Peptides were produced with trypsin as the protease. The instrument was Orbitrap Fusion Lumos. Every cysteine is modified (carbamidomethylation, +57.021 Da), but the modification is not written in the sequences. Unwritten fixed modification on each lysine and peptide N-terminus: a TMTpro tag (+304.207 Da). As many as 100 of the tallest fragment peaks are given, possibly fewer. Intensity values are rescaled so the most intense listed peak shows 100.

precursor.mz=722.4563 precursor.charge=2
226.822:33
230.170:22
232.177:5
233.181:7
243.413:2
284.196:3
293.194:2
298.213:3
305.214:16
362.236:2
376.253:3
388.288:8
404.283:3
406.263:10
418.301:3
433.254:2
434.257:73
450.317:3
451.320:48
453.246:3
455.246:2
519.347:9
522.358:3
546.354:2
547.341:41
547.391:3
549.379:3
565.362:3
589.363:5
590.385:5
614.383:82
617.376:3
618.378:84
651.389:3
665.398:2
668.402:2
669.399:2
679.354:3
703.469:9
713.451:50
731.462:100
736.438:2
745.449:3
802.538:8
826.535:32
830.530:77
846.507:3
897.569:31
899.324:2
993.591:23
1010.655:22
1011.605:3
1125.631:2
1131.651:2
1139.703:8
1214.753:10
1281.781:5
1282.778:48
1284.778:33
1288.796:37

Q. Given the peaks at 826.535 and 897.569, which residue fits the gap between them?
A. The gap amounts to 71.034; the matching residue is alanine (A) at residue mass 71.037.

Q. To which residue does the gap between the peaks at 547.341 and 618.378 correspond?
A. Peak-to-peak difference 71.037; matches alanine (A), residue mass 71.037.

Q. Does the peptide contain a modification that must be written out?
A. No, none to report.

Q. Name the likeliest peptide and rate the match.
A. EIALVYK
Confidence in the match: 0.99
Runners-up: -

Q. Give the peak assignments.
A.
- int. ALV, 284.20
- int. IAL, 298.21
- cleaved tag, 305.21
- a1, 406.26
- b1, 434.26
- y1, 451.32
- a2, 519.35
- b2, 547.34
- a3, 590.39
- y2, 614.38
- b3, 618.38
- a4, 703.47
- y3, 713.45
- b4, 731.46
- a5, 802.54
- y4, 826.54
- b5, 830.53
- y5, 897.57
- b6, 993.59
- y6, 1010.66

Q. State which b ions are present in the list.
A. b1, b2, b3, b4, b5 and b6.

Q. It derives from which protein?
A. Uncharacterized protein (Bd2680, Q6MJT8), residues 1051 to 1057.

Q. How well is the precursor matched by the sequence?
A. The deviation from the calculated m/z of 722.4570 is -0.9 ppm.

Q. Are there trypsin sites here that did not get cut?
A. No missed sites.